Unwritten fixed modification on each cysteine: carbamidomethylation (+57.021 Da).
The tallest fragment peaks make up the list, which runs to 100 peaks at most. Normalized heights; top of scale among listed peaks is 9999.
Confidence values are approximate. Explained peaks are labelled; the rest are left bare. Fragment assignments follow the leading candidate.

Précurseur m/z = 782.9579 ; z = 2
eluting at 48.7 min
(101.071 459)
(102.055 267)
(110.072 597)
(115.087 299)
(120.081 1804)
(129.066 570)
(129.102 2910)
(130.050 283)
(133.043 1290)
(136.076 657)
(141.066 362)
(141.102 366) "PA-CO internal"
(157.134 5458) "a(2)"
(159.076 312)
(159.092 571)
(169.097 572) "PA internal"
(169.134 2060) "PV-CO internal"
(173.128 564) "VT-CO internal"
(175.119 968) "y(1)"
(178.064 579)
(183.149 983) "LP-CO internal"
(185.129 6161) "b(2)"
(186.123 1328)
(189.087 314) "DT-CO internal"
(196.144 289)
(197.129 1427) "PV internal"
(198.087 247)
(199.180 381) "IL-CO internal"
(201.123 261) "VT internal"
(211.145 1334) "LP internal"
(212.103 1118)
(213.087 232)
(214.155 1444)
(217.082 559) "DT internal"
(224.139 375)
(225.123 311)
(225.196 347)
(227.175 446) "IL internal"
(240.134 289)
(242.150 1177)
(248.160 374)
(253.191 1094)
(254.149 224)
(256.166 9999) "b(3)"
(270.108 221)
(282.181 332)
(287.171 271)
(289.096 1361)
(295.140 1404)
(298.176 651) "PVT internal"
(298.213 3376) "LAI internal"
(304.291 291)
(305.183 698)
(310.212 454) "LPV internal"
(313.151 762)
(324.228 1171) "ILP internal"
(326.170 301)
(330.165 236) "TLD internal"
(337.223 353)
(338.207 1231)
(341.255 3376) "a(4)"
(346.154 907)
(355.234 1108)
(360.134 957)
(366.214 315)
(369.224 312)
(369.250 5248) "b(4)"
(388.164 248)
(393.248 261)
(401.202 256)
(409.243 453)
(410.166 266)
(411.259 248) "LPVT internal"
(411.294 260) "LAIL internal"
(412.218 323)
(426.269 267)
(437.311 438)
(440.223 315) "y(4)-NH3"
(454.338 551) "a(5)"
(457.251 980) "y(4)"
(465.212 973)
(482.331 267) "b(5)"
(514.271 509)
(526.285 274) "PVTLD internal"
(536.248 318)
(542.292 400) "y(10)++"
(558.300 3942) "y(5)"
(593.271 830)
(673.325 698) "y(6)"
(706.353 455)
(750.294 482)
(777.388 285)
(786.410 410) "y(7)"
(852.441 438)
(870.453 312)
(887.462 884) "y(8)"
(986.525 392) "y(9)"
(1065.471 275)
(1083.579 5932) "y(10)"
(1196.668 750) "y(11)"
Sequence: ALAILPVTLDTPANR
ID confidence: 0.99
Modified residues: none
Chemical formula: C70H121N19O21
Monoisotopic mass: 1563.8984 Da
Precursor mass error: +1.8 ppm
Backbone bonds with an ion: 11 of 14
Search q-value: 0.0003
Observed mass: 1563.901 Da
Residues the ladder does not order: A1-L2, P12-N14

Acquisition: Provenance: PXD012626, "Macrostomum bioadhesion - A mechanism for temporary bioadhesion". Organism of origin: Macrostomum lignano. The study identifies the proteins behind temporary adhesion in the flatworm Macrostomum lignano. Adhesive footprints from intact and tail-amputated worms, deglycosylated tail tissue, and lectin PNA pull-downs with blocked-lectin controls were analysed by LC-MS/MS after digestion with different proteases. The sample: strain: DV1. Protein digestion was performed with trypsin. Precursors were fragmented using HCD; instrument: Q Exactive.